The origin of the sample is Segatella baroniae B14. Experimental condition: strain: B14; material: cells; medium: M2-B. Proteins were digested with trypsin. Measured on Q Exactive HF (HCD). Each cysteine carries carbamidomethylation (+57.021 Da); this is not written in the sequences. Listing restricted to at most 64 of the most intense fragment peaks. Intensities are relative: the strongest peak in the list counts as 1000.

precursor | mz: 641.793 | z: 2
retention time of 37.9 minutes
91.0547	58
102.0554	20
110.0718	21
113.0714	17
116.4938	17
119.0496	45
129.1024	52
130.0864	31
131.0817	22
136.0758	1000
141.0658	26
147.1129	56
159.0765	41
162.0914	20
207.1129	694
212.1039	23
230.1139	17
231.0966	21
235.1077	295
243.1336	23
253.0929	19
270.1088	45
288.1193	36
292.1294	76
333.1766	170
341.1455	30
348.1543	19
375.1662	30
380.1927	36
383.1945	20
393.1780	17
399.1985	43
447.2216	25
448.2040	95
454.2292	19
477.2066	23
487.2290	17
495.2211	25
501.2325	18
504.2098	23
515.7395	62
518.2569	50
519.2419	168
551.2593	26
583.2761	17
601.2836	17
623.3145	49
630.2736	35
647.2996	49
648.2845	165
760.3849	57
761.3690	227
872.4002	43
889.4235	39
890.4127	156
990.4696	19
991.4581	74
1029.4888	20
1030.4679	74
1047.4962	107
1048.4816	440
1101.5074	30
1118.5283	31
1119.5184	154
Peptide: YAGTELEAN(+0.98)GEK (prob. 0.98)
Modified residues: deamidation on N9 | Molecular formula: C54H83N13O23 | Theoretical neutral mass: 1281.5725 Da | Matched intensity: 83% | Cleavages seen: 10 of 11 | Protein match: Co-chaperonin GroES (groS, D8DZI5) | Location: 64-75 | Species: Segatella baroniae | Precursor neutral mass: 1281.571 Da
Fragment assignments: {"147.1129": "y1", "333.1766": "y3", "448.2040": "y4", "519.2419": "y5", "648.2845": "y6", "761.3690": "y7", "890.4127": "y8", "991.4581": "y9", "1048.4816": "y10", "1119.5184": "y11", "235.1077": "b2", "292.1294": "b3", "393.1780": "b4", "129.1024": "y1-H2O", "130.0864": "y1-NH3", "501.2325": "y5-H2O", "630.2736": "y6-H2O", "872.4002": "y8-H2O", "487.2290": "y9-H2O 2+", "1030.4679": "y10-H2O", "515.7395": "y10-H2O 2+", "1101.5074": "y11-H2O", "551.2593": "y11-H2O 2+", "375.1662": "b4-H2O", "504.2098": "b5-H2O", "207.1129": "a2", "131.0817": "internal GT-CO", "141.0658": "internal GT-H2O", "159.0765": "internal GT", "212.1039": "internal AGT-H2O", "230.1139": "internal AGT", "231.0966": "internal TE", "243.1336": "internal EL", "270.1088": "internal GTE-H2O", "288.1193": "internal GTE", "102.0554": "imm. E", "136.0758": "imm. Y"}